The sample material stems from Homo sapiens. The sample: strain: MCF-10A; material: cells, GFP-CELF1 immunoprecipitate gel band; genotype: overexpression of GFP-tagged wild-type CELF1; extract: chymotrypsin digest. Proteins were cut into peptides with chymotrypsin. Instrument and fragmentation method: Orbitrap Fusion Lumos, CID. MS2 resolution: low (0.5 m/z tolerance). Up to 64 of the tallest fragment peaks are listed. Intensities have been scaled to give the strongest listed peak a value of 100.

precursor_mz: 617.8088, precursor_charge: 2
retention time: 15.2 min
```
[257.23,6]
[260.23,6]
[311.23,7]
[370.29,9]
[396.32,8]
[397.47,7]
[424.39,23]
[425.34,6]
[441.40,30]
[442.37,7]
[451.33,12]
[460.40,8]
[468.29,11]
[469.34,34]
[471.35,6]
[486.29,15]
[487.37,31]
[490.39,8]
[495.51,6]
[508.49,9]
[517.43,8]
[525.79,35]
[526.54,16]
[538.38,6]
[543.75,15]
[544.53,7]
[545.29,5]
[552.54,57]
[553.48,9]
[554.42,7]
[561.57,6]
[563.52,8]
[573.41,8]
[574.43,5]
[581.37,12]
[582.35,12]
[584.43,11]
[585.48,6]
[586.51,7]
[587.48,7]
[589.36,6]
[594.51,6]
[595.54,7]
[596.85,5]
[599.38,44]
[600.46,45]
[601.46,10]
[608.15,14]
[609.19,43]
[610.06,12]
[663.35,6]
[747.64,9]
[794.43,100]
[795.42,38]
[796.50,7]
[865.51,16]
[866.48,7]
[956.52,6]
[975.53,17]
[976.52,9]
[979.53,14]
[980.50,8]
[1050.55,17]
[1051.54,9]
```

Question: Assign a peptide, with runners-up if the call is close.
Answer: AIANAPGDHGAQL - secure, 99%

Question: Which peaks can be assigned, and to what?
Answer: 260.23 [y2], 370.29 [b4], 441.40 [b5], 442.37 [b5 isotope], 490.39 [y10 2+], 525.79 [y11 2+], 538.38 [b6], 552.54 [b12 2+], 609.19 [parent-H2O 2+], 794.43 [y8], 795.42 [y8 isotope], 865.51 [y9], 866.48 [y9 isotope], 975.53 [b11], 976.52 [b11 isotope], 979.53 [y10], 980.50 [y10 isotope], 1050.55 [y11], 1051.54 [y11 isotope]